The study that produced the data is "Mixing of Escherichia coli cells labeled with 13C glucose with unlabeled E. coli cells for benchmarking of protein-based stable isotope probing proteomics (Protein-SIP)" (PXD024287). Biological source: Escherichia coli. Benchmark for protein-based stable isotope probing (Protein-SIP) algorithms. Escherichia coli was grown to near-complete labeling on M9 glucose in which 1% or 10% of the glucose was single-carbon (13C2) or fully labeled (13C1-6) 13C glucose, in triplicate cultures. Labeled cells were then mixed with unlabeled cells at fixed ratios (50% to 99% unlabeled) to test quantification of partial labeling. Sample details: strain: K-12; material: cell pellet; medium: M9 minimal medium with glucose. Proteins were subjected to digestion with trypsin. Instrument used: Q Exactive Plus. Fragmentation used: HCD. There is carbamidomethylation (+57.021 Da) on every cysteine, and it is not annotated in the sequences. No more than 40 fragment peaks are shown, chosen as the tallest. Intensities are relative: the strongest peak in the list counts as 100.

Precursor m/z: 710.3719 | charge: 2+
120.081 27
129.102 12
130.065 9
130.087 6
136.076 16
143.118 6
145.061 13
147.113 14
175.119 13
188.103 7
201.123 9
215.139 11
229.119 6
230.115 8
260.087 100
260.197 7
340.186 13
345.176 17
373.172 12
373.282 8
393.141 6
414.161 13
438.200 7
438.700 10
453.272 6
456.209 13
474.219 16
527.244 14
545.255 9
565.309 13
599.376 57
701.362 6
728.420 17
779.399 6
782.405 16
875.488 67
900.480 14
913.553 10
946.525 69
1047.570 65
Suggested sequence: SGDLTAFEPELLK [0.99]
Mods: none | Elemental formula: C64H102N14O22 | Cleavages seen: 10 of 12 | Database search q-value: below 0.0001 | Protein: Tail-specific protease (prc, P23865) | Location: 561-573 | Species: Escherichia coli
Peak assignments: 147.11 is y1; 260.20 is y2; 373.28 is y3; 599.38 is y5; 728.42 is y6; 875.49 is y7; 946.53 is y8; 1047.57 is y9; 145.06 is b2; 260.09 is b3; 373.17 is b4; 474.22 is b5; 545.26 is b6; 129.10 is y1-H2O; 130.09 is y1-NH3; 456.21 is b5-H2O; 527.24 is b6-H2O; 345.18 is a4; 701.36 is precursor-H2O^2; 201.12 is DL-CO internal; 215.14 is LT internal; 229.12 is DL internal; 340.19 is PEL internal; 453.27 is PELL internal; 120.08 is Imm-F